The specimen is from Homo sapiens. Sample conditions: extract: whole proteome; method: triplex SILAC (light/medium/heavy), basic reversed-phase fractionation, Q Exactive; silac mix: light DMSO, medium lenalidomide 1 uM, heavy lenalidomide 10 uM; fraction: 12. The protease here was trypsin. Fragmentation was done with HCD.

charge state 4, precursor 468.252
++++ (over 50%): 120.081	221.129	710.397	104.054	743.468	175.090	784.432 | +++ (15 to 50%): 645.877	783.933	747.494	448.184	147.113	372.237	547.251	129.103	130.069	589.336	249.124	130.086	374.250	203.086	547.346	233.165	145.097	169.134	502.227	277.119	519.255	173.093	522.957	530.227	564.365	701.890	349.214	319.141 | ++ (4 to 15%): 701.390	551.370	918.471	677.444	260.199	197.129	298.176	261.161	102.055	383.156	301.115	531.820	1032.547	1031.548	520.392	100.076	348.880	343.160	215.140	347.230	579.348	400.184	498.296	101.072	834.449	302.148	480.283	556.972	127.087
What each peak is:
imm. F 120.081
y11++ 710.397
imm. M 104.054
a2 175.090
y12++ iso1 784.432
y10++ 645.877
y12++ 783.933
y1 147.113
y1-H2O 129.103
y9++ 589.336
y1-NH3 130.086
b2 203.086
y12+++ 522.957
y11-NH3++ 701.890
y11-H2O++ 701.390
y2 260.199
imm. E 102.055
y8++ 531.820
y13++ 834.449
Likeliest peptide: MATFEIDEKRFEIIK (confident)
Modifications: none
Intensity explained: 45%
Protein: Insulin-degrading enzyme (IDE, P14735)
Location: 649-663